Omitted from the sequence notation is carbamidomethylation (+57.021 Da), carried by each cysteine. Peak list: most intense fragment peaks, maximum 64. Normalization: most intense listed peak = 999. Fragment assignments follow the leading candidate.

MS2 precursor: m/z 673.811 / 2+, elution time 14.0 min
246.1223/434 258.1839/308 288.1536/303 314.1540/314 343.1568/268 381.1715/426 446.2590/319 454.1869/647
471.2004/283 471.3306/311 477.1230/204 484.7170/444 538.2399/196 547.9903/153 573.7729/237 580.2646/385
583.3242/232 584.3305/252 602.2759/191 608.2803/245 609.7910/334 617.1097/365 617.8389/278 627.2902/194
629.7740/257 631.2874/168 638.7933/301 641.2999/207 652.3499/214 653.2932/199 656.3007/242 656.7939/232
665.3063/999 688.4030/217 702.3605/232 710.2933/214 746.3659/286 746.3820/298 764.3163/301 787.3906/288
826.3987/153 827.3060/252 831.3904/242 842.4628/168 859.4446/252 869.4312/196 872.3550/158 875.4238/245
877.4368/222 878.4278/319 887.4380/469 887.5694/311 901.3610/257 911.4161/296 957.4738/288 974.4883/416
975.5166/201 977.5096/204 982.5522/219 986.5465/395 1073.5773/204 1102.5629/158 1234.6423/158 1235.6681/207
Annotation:
mz,ion
446.2590,y4
454.1869,b4-18
583.3242,y5
665.3063,parent-17^2+
746.3820,y6
764.3163,b6
875.4238,y7
901.3610,b7
957.4738,y8-17
974.4883,y8
1102.5629,y9
Possible peptides:
  EDQVEYHEGLK (confidence 99%)
PTMs: none
Formula: C58H87N15O22
Calculated monoisotopic mass: 1345.6150 Da
Intensity explained: 23%
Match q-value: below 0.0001
Organism: Homo sapiens
Precursor neutral mass: 1345.607 Da

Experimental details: Sample: Homo sapiens. Proteolytic enzyme: trypsin. Instrument | autoflex.